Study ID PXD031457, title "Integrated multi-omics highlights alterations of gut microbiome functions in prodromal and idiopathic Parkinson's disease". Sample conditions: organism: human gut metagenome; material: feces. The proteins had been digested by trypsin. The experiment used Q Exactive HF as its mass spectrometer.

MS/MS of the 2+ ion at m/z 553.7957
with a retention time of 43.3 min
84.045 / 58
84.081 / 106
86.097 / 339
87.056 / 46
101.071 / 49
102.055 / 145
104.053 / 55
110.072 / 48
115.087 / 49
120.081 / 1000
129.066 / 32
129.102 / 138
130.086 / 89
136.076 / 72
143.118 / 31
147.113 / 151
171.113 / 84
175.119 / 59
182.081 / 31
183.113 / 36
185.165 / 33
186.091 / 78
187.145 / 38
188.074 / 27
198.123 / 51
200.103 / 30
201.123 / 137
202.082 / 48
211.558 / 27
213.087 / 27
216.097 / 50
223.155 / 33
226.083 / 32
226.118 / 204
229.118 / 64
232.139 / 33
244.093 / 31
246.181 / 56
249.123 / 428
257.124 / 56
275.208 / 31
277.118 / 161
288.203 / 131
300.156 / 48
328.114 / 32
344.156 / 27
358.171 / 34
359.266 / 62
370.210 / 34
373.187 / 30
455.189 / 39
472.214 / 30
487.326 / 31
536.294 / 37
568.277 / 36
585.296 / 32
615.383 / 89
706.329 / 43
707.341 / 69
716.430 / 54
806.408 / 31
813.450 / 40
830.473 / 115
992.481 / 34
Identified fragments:
147.113	y1 +K
246.181	y2 +V
359.266	y3 +L
487.326	y4 +Q
615.383	y6 +GA
716.430	y7 +T
830.473	y8 +N
277.118	b2 +FE
129.102	y1-H2O
130.086	y1-NH3
813.450	y8-NH3
249.123	a2
129.066	int. GA
200.103	int. AQ
216.097	int. NT
226.083	int. EN-H2O
244.093	int. EN
257.124	int. GAQ
344.156	int. NTGA
358.171	int. TGAQ
370.210	int. GAQL
84.045	imm E-H2O
84.081	imm K-NH3
86.097	imm L/I
87.056	imm N
101.071	imm Q
102.055	imm E
120.081	imm F
Assignment: FENTGAQLVK, probability 0.99
Mods: none
Formula: C49H79N13O16
Monoisotopic mass: 1105.5768 Da
Share of listed intensity explained: 65%
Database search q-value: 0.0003
Precursor neutral mass: 1105.577 Da